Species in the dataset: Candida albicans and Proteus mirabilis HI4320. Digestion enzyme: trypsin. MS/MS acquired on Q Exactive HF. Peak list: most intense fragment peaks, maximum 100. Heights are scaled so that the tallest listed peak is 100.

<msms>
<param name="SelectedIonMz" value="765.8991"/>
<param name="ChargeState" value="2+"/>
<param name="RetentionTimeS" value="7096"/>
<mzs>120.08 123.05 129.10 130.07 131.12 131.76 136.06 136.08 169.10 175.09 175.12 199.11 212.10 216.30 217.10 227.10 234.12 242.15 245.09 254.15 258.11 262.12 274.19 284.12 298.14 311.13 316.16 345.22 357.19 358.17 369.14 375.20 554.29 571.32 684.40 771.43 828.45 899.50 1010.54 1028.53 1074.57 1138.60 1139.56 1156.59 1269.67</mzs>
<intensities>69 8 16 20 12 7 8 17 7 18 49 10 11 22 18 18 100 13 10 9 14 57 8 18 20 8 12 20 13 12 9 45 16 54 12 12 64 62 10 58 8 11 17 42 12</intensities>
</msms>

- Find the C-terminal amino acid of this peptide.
  It is arginine (R).

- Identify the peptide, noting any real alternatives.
  * NFLQEAGSLPEAVR, very strong, 99%

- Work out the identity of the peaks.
  imm. F at 120.08, y1+ at 175.12, int(PE-CO) at 199.11, int(PE) at 227.10, a2+ at 234.12, int(LQ) at 242.15, b2-NH3+ at 245.09, int(QE) at 258.11, b2+ at 262.12, y2+ at 274.19, int(PEA) at 298.14, y3+ at 345.22, b3-H2O+ at 357.19, b3-NH3+ at 358.17, b3+ at 375.20, y5-NH3+ at 554.29, y5+ at 571.32, y6+ at 684.40, y7+ at 771.43, y8+ at 828.45, y9+ at 899.50, y10+ at 1028.53, y11-NH3+ at 1139.56, y11+ at 1156.59, y12+ at 1269.67

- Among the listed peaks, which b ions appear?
  b2 and b3.